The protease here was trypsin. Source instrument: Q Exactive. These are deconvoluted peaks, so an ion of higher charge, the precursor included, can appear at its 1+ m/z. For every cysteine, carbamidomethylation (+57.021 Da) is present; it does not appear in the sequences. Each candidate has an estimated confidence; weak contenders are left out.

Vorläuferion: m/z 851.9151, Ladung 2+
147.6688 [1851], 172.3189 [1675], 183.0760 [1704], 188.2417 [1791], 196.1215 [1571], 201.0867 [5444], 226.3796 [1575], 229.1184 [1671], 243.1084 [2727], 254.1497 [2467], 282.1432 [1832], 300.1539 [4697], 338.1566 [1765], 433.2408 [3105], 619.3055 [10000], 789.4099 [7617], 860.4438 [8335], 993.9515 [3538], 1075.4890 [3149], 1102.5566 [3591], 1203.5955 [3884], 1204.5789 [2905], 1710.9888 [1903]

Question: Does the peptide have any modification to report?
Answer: The answer is no.

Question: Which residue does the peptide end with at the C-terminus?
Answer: K, that is, lysine.

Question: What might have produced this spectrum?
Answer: EAVEATNQAGIGEANTK - secure

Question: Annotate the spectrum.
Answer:
mz,ion
619.3055,y(6)+
860.4438,y(9)+
789.4099,y(8)+
201.0867,b(2)+
300.1539,b(3)+
1203.5955,y(12)+
1102.5566,y(11)+
433.2408,y(4)+
243.1084,int(NQ)
282.1432,b(3)-H2O+
183.0760,b(2)-H2O+
229.1184,int(VE)

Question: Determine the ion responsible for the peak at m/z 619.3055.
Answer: m/z 619.3055: y(6)+, the last 6 residues (GEANTK), charge 1+.